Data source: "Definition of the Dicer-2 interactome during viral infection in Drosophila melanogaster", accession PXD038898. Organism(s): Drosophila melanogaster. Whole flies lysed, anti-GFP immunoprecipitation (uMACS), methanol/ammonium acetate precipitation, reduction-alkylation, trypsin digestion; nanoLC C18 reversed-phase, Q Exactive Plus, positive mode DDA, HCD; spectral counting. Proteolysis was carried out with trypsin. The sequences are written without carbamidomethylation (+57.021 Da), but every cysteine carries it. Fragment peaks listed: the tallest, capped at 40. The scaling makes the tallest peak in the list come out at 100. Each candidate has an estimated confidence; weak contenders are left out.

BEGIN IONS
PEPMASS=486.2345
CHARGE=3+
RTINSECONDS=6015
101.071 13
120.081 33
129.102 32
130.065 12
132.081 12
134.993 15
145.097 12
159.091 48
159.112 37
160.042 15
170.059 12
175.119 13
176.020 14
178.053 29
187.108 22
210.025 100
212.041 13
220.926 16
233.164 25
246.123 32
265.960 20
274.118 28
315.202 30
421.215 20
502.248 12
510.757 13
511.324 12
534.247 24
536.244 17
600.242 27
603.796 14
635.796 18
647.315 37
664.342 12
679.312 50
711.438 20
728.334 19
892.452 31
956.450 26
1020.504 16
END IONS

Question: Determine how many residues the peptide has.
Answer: The peptide has 11 residues.

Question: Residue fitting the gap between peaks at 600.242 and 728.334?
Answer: Subtraction gives 128.092, which matches the residue mass of lysine (K) (128.095).

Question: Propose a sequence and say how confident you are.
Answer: {"VSWQDLKDYM[Oxidation]R": "99%"}

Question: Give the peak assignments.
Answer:
| m/z | ion |
|---|---|
| 101.071 | imm Q |
| 159.091 | imm W |
| 159.112 | a2 |
| 175.119 | y1 |
| 187.108 | b2 |
| 421.215 | y6 2+ |
| 534.247 | y8-NH3 2+ |
| 536.244 | y4-CH4SO |
| 600.242 | y4 |
| 603.796 | y9-CH4SO 2+ |
| 635.796 | y9 2+ |
| 647.315 | y10-CH4SO 2+ |
| 664.342 | y5-CH4SO |
| 679.312 | y10 2+ |
| 728.334 | y5 |
| 892.452 | y7-CH4SO |
| 956.450 | y7 |
| 1020.504 | y8-CH4SO |

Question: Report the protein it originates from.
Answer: Serine-arginine protein 55 (B52, P26686), residues 131 to 141.

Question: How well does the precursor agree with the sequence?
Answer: From the calculated m/z, 486.2345, an error of 0.0 ppm follows.

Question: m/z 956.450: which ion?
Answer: The ion observed at m/z 956.450 is y7. It represents the last 7 residues (DLKDYMR), charge 1+.

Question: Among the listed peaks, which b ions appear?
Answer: b2.